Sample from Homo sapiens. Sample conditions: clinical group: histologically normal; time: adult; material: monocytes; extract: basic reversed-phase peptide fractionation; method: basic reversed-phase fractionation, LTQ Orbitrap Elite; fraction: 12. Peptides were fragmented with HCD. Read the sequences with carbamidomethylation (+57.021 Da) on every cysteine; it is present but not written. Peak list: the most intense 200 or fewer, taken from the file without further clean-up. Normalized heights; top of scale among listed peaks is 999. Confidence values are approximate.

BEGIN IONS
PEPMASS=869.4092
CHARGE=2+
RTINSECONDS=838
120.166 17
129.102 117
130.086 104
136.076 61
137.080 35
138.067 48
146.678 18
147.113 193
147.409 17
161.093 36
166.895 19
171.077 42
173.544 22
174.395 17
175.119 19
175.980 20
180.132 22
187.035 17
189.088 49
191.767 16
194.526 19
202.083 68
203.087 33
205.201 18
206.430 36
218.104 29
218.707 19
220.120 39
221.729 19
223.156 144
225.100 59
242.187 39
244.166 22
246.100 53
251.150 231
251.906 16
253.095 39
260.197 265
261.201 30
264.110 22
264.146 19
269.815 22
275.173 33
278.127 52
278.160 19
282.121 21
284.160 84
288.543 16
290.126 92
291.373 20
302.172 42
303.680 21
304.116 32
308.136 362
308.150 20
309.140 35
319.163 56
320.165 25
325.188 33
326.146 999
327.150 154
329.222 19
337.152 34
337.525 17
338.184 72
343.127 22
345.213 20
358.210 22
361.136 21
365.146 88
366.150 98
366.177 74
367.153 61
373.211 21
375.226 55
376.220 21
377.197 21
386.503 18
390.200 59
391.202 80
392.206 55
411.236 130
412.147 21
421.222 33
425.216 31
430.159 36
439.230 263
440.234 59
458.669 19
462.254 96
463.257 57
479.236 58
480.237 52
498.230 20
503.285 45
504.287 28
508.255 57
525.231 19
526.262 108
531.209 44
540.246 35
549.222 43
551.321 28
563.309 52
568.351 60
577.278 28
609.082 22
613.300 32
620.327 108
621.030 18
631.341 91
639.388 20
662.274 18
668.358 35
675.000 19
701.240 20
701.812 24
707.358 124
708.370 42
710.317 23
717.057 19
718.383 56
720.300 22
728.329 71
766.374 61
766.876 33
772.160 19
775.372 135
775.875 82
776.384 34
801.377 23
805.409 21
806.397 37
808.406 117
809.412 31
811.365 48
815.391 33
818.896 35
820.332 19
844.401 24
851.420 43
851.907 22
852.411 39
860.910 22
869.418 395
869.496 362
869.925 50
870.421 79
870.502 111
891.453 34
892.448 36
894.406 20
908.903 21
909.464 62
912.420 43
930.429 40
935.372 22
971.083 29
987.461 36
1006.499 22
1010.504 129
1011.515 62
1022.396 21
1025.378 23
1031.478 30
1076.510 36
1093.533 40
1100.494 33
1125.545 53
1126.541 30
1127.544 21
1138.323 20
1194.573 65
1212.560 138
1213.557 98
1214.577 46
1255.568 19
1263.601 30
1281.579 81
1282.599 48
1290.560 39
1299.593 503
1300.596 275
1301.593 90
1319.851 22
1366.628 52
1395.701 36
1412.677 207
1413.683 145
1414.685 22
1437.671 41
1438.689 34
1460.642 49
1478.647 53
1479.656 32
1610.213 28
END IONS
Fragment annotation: 326.146 = b3, 1299.593 = y13, 869.418 = parent++, 308.136 = b3-H2O, 1300.596 = y13 isotope, 260.197 = y2, 439.230 = b4, 251.150 = HL internal, 1412.677 = y14, 147.113 = y1, 327.150 = b3 isotope, 1413.683 = y14 isotope, 223.156 = HL-CO internal, 1212.560 = y12, 775.372 = y15++, 411.236 = a4, 1010.504 = y10, 707.358 = y7, 129.102 = y1-H2O, 808.406 = y8, 526.262 = b5, 620.327 = y6, 130.086 = y1-NH3, 1213.557 = y12 isotope, 462.254 = y4, 1301.593 = y13 2nd isotope, 775.875 = y15++ isotope, 1281.579 = y13-H2O, 870.421 = parent++ 2nd isotope, 338.184 = SHL internal, 728.329 = b7, 1011.515 = y10 isotope, 909.464 = y9, 766.374 = y15-H2O++, 440.234 = b4 isotope, 225.100 = SH internal, 463.257 = y4 isotope, 508.255 = b5-H2O, 375.226 = y3, 563.309 = y5, 869.925 = parent++ isotope, 189.088 = b2, 811.365 = b8-H2O, 912.420 = b9-H2O, 171.077 = b2-H2O, 930.429 = b9, 242.187 = y2-H2O, 161.093 = a2, 818.896 = y16++, 309.140 = b3-H2O isotope, 776.384 = y15++ 2nd isotope, 891.453 = y9-H2O, 766.876 = y15-H2O++ isotope, 1100.494 = b11-H2O, 421.222 = b4-H2O, 304.116 = SDT internal, 613.300 = b6, 425.216 = SHLS internal, 809.412 = y8 isotope, 261.201 = y2 isotope, 1031.478 = b10, 710.317 = b7-H2O, 860.910 = parent-NH3++, 1414.685 = y14 2nd isotope, 361.136 = GTSD internal
Candidates:
- TSHLSSDTTTSGTSDLK (99%)
Modifications: none
Chemical formula: C69H116N20O32
Calculated monoisotopic mass: 1736.8065 Da
Bonds covered: 16 of 16
Source protein: Phosphatase and actin regulator 2 (PHACTR2, O75167)
Residues: 276-292
Taxon: Homo sapiens
Observed mass: 1736.804 Da